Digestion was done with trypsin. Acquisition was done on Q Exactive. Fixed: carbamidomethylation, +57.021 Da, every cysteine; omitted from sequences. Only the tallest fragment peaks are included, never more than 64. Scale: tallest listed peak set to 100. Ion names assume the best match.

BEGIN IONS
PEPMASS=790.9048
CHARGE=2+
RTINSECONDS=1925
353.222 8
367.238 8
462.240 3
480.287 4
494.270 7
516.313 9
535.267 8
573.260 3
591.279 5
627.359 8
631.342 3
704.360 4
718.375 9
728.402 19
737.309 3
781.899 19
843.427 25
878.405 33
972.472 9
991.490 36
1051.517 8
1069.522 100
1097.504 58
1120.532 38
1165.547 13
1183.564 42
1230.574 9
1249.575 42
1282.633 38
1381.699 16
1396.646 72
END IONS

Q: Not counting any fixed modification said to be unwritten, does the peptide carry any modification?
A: Yes, this peptide has deamidation on N8.

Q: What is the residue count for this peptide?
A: Residues: 14.

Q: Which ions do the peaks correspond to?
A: 480.287 (y_4) | 494.270 (b_5-18) | 535.267 (y_9^2) | 627.359 (y_5) | 728.402 (y_6) | 781.899 (parent-18^2) | 843.427 (y_7) | 972.472 (y_8) | 1051.517 (y_9-18) | 1069.522 (y_9) | 1165.547 (y_10-18) | 1183.564 (y_10) | 1230.574 (b_11-18) | 1282.633 (y_11) | 1381.699 (y_12)

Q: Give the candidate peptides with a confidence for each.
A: QAVVNPEN[Deamidated]TFFSVK
Reliability: almost certain